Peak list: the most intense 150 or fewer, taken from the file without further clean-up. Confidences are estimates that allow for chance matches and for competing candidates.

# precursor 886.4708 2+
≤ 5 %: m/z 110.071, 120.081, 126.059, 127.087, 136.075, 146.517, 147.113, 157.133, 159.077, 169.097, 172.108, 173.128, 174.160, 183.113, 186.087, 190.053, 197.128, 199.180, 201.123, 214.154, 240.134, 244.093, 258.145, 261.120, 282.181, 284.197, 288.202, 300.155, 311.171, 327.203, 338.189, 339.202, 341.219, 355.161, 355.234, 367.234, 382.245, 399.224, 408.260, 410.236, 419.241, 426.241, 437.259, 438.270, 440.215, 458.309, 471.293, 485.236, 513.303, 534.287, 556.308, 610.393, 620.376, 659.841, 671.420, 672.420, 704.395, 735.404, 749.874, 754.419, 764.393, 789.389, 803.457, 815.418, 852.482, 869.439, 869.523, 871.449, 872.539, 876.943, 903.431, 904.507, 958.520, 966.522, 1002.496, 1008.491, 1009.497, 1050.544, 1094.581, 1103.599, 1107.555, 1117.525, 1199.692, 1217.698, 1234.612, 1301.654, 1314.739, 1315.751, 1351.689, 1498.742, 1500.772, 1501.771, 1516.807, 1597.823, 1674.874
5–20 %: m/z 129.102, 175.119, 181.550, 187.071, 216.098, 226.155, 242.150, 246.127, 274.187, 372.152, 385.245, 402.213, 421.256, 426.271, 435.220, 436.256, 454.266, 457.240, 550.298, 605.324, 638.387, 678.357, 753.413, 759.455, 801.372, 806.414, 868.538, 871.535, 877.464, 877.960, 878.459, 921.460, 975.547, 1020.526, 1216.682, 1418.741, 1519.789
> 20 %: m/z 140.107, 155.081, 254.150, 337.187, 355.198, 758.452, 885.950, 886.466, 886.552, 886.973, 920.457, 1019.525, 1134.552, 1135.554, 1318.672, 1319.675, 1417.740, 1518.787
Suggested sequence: PGVTVK[Propionyl]DVNQQEFVR 90%
Monoisotopic mass: 1770.9264 Da | Share of listed intensity explained: 69% | Taxon: Homo sapiens
Interpreted peaks:
* 120.081 = Imm-F
* 127.087 = a2
* 155.081 = b2
* 173.128 = int(VT-CO)
* 175.119 = y1
* 183.113 = int(VT-H2O)
* 201.123 = int(VT)
* 226.155 = a3
* 240.134 = int(GVT-H2O)
* 254.150 = b3
* 258.145 = int(GVT)
* 274.187 = y2
* 284.197 = int(VK[Propionyl])
* 300.155 = int(K[Propionyl]D)
* 327.203 = a4
* 337.187 = b4-H2O
* 338.189 = b4-H2O iso1
* 355.198 = b4
* 367.234 = int(TVK[Propionyl]-H2O)
* 385.245 = int(TVK[Propionyl])
* 399.224 = int(VK[Propionyl]D)
* 421.256 = y3
* 426.271 = a5
* 436.256 = b5-H2O
* 437.259 = b5-H2O iso1
* 454.266 = b5
* 550.298 = y4
* 610.393 = a6
* 620.376 = b6-H2O
* 638.387 = b6
* 659.841 = y10++
* 678.357 = y5
* 735.404 = b7-H2O
* 749.874 = b13++
* 753.413 = b7
* 754.419 = b7 iso1
* 789.389 = y6-NH3
* 806.414 = y6
* 852.482 = b8
* 877.464 = precursor-H2O++
* 877.960 = precursor-NH3++
* 878.459 = precursor-NH3++ iso1
* 886.466 = precursor++
* 886.973 = precursor++ iso1
* 903.431 = y7-NH3
* 920.457 = y7
* 921.460 = y7 iso1
* 966.522 = b9
* 1002.496 = y8-NH3
* 1019.525 = y8
* 1020.526 = y8 iso1
* 1094.581 = b10
* 1117.525 = y9-NH3
* 1134.552 = y9
* 1135.554 = y9 iso1
* 1301.654 = y10-NH3
* 1318.672 = y10
* 1319.675 = y10 iso1
* 1351.689 = b12
* 1417.740 = y11
* 1418.741 = y11 iso1
* 1498.742 = b13
* 1500.772 = y12-H2O
* 1501.771 = y12-H2O iso1
* 1518.787 = y12
* 1519.789 = y12 iso1
* 1597.823 = b14
* 1674.874 = y14

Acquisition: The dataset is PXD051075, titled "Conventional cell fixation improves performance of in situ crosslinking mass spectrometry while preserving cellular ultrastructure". The study covers Escherichia coli and Homo sapiens. Sample details: strain: A549; material: cells; treatment: 4% formaldehyde fixation; dose: 1 mM labeling reagent; time: 30 min labeling; medium: Ham's F-12K with 10% FBS. The protease here was trypsin. The spectra come from Orbitrap Eclipse, and fragmentation was by HCD.